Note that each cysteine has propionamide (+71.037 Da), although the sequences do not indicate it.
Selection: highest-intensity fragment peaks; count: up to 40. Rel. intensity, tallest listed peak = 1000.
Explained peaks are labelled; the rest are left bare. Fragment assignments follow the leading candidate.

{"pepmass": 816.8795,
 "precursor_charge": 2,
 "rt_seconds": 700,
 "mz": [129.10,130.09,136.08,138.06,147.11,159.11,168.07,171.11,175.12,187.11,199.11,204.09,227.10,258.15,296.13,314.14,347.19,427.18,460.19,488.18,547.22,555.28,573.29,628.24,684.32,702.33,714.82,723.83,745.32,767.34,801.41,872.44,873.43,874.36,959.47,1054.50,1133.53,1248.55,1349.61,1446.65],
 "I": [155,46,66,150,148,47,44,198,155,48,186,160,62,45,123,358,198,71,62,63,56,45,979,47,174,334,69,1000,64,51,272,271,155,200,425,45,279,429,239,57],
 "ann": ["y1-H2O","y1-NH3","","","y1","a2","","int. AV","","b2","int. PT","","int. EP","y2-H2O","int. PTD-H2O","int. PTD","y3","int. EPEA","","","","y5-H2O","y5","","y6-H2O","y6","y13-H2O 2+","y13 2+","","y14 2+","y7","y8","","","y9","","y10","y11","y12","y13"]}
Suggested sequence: VSPTDCSAVEPEAEK
Reliability: high, 99%
Next best: none close
Modified residues: only the fixed ones | Precursor error: +5.9 ppm | Share of listed intensity explained: 83% | Cleavages seen: 12 of 14 | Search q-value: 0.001 | Protein match: Histidine-rich glycoprotein (HRG, P04196) | Measured neutral mass: 1631.744 Da | Cleavage: one end was not made by the enzyme

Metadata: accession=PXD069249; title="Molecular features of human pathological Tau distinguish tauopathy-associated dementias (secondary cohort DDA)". organism=Homo sapiens. Brain homogenised, sarkosyl-insoluble fraction isolated, FASP digestion with trypsin, C18 desalting; nanoLC (120 min gradient, C18) on Q Exactive, label-free DDA with HCD. Sample conditions: material: brain tissue, Brodmann area 39; extract: sarkosyl-insoluble fraction; clinical group: progressive supranuclear palsy. For digestion, trypsin was used. Run on Q Exactive HF, fragmented with HCD.